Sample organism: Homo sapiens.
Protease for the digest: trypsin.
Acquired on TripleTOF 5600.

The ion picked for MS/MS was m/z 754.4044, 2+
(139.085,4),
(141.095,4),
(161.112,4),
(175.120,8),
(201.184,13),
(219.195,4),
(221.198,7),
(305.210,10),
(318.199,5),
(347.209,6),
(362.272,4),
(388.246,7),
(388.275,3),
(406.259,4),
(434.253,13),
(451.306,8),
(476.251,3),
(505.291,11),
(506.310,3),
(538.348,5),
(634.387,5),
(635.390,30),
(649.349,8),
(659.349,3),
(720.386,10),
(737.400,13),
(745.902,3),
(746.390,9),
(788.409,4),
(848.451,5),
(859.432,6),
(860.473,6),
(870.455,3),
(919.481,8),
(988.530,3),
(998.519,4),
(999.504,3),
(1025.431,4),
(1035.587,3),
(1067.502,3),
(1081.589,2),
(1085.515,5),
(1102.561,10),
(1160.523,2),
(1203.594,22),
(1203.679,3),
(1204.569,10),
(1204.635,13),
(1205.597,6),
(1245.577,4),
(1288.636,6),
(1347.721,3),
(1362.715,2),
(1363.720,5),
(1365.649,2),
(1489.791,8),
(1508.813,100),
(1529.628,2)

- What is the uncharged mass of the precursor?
  The m/z less the proton mass (1.00728), all multiplied by 2, is 1506.794 Da.

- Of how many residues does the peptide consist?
  Residues: 11.

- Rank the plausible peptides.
  - [+304.2054]-TNEAQAIETAR	99%

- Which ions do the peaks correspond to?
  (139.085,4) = ?,
(141.095,4) = ?,
(161.112,4) = ?,
(175.120,8) = y1,
(201.184,13) = ?,
(219.195,4) = ?,
(221.198,7) = ?,
(305.210,10) = ?,
(318.199,5) = ?,
(347.209,6) = y3,
(362.272,4) = ?,
(388.246,7) = ?,
(388.275,3) = ?,
(406.259,4) = b1,
(434.253,13) = ?,
(451.306,8) = ?,
(476.251,3) = y4,
(505.291,11) = ?,
(506.310,3) = ?,
(538.348,5) = ?,
(634.387,5) = ?,
(635.390,30) = ?,
(649.349,8) = b3,
(659.349,3) = ?,
(720.386,10) = b4,
(737.400,13) = ?,
(745.902,3) = prec-NH3²⁺,
(746.390,9) = ?,
(788.409,4) = ?,
(848.451,5) = b5,
(859.432,6) = ?,
(860.473,6) = ?,
(870.455,3) = ?,
(919.481,8) = b6,
(988.530,3) = y9,
(998.519,4) = ?,
(999.504,3) = ?,
(1025.431,4) = ?,
(1035.587,3) = ?,
(1067.502,3) = ?,
(1081.589,2) = ?,
(1085.515,5) = y10-NH3,
(1102.561,10) = y10,
(1160.523,2) = ?,
(1203.594,22) = ?,
(1203.679,3) = ?,
(1204.569,10) = ?,
(1204.635,13) = ?,
(1205.597,6) = ?,
(1245.577,4) = ?,
(1288.636,6) = ?,
(1347.721,3) = ?,
(1362.715,2) = ?,
(1363.720,5) = ?,
(1365.649,2) = ?,
(1489.791,8) = ?,
(1508.813,100) = ?,
(1529.628,2) = ?

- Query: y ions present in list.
  y1, y3, y4, y9 and y10.

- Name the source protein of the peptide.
  Ubiquitin-conjugating enzyme E2 N (UBE2N, P61088), residues 131 to 141 (shared; other genes: 1).